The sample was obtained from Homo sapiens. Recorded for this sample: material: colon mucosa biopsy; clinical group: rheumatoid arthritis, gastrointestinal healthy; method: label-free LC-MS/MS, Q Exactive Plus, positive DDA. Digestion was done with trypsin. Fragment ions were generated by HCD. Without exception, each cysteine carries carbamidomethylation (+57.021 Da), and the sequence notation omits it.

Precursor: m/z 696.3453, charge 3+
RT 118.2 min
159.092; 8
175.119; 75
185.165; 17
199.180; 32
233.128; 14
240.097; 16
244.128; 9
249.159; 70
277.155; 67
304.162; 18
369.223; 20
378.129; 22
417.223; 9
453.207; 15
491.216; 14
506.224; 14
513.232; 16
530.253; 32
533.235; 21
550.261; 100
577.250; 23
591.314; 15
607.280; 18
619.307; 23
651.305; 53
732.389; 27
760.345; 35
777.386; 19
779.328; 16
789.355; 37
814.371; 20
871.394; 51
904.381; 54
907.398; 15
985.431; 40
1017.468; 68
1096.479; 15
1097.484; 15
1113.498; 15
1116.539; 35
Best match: LIKDDFLQQNGYTPYDR via the M+1 peak
Confidence: probable, 90%
Modifications: none
Elemental formula: C94H140N24O30
Calculated monoisotopic mass: 2085.0167 Da
Intensity explained: 45%
Species: Homo sapiens
Peak labels: 550.26 (y4), 175.12 (y1), 651.31 (y5), 871.39 (y7), 985.43 (y8), 199.18 (a2), 732.39 (b6), 378.13 (int DDF), 533.24 (y4-NH3), 814.37 (y6), 1097.48 (y9-NH3+i), 453.21 (y3), 1113.50 (y9), 1096.48 (y9-NH3), 491.22 (int DDFL), 506.22 (int KDDF)